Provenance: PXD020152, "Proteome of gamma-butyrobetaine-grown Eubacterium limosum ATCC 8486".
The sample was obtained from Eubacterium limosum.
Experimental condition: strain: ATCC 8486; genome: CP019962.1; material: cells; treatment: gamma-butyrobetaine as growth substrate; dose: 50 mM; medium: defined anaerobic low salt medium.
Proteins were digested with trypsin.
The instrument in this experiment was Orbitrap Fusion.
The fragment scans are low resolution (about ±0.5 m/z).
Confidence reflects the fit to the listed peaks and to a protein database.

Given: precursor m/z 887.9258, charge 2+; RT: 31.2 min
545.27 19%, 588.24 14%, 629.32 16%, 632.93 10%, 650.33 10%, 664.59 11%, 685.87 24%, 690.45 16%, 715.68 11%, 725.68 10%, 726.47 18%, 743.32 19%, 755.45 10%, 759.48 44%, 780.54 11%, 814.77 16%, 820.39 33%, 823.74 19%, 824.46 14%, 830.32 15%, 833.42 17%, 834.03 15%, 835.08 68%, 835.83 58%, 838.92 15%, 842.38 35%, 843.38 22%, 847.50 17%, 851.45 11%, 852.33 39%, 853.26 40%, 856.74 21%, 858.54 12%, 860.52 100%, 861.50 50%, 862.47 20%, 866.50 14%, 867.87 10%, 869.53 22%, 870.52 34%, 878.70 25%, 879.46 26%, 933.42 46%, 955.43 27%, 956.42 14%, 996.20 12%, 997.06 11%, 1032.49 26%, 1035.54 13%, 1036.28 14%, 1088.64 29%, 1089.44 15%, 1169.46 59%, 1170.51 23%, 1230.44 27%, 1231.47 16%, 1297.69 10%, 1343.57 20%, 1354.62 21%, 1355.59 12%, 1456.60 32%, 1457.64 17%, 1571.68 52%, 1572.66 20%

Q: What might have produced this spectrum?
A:
1. GAEYGGAHVIC(+57.02)DLIDGK (confidence 0.99)

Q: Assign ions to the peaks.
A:
y5 545.27
b7-18 588.24
b8 743.32
y14(2+) 759.48
y7 820.39
b9 842.38
b9 M+1 843.38
y8 933.42
b10 955.43
b10 M+1 956.42
y9 1032.49
y10 1169.46
y10 M+1 1170.51
b12 1230.44
b12 M+1 1231.47
y12 1297.69
b13 1343.57
y13 1354.62
y13 M+1 1355.59
b14 1456.60
b14 M+1 1457.64
b15 1571.68
b15 M+1 1572.66

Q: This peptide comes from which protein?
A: Homocysteine biosynthesis enzyme sulfur-incorporation domain-containing protein (B2M23_08225, A0AAC9QTR8), residues 101 to 117 (not unique: other genes encoding it, 2).

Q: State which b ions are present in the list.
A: b8, b9, b10, b12, b13, b14 and b15.

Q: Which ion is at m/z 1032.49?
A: That peak, m/z 1032.49, is y9: the last 9 residues (VICDLIDGK), charge 1+.